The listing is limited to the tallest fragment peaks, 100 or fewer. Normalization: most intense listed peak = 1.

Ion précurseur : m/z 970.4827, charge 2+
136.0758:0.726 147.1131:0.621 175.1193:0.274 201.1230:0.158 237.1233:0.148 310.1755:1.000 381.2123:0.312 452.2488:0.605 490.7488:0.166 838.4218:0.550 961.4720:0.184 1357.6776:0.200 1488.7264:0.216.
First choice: YTPVPRNESEALMAAYK
Reliability: 90%
Modified residues: none
Chemical formula: C86H134N22O27S
Monoisotopic mass: 1938.9509 Da
Precursor error: -0.1 ppm
Bonds covered: 6 of 16
From protein: Elongation factor G 1 (fusA1, Q1D9P5)
Taxon: Myxococcus xanthus
Residues the ladder does not order: Y1-T2, P3-L12
Ions assigned: 310.1755: y2+, 136.0758: imm. Y, 147.1131: y1+, 452.2488: y4+, 838.4218: y15++, 381.2123: y3+, 1488.7264: b13+, 1357.6776: b12+, 961.4720: p-H2O++, 237.1233: a2+

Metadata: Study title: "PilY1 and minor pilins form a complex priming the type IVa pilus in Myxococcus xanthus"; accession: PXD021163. Sample from Myxococcus xanthus DK 1622. Sample conditions: strain: DK1622 derivative. Protease used: trypsin. Acquisition was done on Q Exactive.